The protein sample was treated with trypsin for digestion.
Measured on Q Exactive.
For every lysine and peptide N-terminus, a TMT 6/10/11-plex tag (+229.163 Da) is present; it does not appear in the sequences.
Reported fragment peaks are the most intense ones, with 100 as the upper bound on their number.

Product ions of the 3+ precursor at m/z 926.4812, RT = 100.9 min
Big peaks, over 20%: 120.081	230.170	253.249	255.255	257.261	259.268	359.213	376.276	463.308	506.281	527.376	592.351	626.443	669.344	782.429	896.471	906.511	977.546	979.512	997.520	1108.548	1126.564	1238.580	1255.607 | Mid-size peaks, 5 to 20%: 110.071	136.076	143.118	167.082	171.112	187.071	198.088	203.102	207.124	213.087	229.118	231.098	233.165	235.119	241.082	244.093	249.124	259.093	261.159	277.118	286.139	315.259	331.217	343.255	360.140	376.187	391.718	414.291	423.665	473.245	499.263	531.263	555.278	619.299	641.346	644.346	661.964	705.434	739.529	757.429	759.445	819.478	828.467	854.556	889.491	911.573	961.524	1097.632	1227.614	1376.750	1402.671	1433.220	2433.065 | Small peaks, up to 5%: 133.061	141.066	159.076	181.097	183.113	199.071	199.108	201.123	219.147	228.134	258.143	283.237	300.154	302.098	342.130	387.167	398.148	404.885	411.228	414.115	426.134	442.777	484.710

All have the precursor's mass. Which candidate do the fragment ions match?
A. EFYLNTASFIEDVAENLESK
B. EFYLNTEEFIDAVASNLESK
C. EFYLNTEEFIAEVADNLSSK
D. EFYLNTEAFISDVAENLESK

EFYLNTEEFIDAVASNLESK (B).

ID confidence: secure, 99%
Annotation: 120.081 imm(F) | 136.076 imm(Y) | 141.066 int(AS-H2O) | 143.118 int(AV-CO) | 159.076 int(AS) | 171.112 int(AV) | 187.071 int(DA) | 201.123 int(ID-CO) | 203.102 int(TE-CO) | 213.087 int(TE-H2O) | 228.134 int(LN) | 229.118 int(ID) | 230.170 whole tag | 231.098 int(TE) | 233.165 int(FI-CO) | 241.082 int(EE-H2O) | 249.124 int(EF-CO) | 258.143 int(VAS) | 259.093 int(EE) | 261.159 int(FI) | 277.118 int(EF) | 286.139 int(DAV) | 300.154 int(IDA) | 331.217 a(1) | 342.130 int(TEE-H2O) | 359.213 b(1) | 360.140 int(TEE) | 376.187 int(FID) | 376.276 y(1) | 463.308 y(2) | 506.281 b(2) | 592.351 y(3) | 641.346 a(3) | 669.344 b(3) | 705.434 y(4) | 782.429 b(4) | 819.478 y(5) | 889.491 y(6)-NH3 | 896.471 b(5) | 906.511 y(6) | 977.546 y(7) | 979.512 b(6)-H2O | 997.520 b(6) | 1108.548 b(7)-H2O | 1126.564 b(7) | 1227.614 a(8) | 1238.580 b(8)-NH3 | 1255.607 b(8) | 1402.671 b(9)